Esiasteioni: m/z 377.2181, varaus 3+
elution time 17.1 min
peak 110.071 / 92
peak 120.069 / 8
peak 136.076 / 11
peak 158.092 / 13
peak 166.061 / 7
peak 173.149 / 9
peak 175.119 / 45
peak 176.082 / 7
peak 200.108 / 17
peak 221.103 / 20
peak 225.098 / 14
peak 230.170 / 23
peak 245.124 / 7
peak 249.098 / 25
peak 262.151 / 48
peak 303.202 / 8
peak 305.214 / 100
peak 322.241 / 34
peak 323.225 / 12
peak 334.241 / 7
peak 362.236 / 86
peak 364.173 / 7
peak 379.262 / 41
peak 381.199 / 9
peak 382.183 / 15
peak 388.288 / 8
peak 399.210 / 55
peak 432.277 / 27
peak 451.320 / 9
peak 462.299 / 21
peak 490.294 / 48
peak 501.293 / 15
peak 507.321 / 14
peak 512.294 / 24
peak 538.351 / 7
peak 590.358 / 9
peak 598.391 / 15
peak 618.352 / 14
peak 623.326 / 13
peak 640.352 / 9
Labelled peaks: y1 (175.119) | y2 (262.151) | y3 (399.210) | y3++ (200.108) | y4 (512.294) | y5 (640.352) | b1 (362.236) | b2 (490.294) | b3 (618.352) | y1-NH3 (158.092) | y2-NH3 (245.124) | y3-H2O (381.199) | y3-NH3 (382.183) | y5-NH3 (623.326) | a1 (334.241) | a2 (462.299) | a3 (590.358) | HS internal (225.098) | immonium H (110.071) | intact tag (305.214)
Sequences that fit:
  [TMTpro]-GQQLHSR (prob. 99%)
Mods: a TMTpro tag on the N-terminus | Elemental formula: C41[13C]7H81N15[15N]2O14 | Monoisotopic mass: 1128.6324 Da | Precursor error: +0.0 ppm | Intensity explained: 68% | Precursor neutral mass: 1128.632 Da

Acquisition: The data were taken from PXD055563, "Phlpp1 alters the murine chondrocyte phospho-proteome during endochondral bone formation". Organism: Mus musculus. The digesting enzyme was trypsin. The experiment used Orbitrap Fusion Lumos as its mass spectrometer.